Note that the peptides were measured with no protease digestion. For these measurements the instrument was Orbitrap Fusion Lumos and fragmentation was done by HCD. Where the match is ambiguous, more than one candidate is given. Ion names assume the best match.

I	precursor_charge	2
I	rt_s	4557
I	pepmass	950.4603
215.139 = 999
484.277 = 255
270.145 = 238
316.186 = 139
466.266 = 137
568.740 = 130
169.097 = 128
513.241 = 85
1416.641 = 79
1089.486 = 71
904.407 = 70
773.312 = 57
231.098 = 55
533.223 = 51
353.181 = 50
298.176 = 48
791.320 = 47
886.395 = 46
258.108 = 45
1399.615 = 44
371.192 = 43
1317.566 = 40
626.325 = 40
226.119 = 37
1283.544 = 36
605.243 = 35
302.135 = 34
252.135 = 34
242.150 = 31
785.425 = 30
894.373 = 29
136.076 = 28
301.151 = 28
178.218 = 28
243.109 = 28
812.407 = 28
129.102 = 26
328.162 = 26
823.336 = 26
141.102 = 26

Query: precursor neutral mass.
Take the m/z, subtract 1.00728, multiply what remains by 2, and you get 1898.906 Da.

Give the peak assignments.
- 215.139: y2
- 316.186: y3
- 484.277: y5
- 231.098: b2
- 302.135: b3
- 605.243: b6
- 791.320: b7
- 904.407: b8
- 1089.486: b10
- 1317.566: b12
- 1416.641: b13
- 298.176: y3-18
- 466.266: y5-18
- 773.312: b7-18
- 886.395: b8-18
- 1399.615: b13-17
- 141.102: int. PA-28
- 169.097: int. PA
- 252.135: int. PAT-18
- 270.145: int. PAT
- 328.162: int. NNV

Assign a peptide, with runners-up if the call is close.
TEATSDWLNANNVPATPV
Assignment confidence: 0.99
Next best: n/a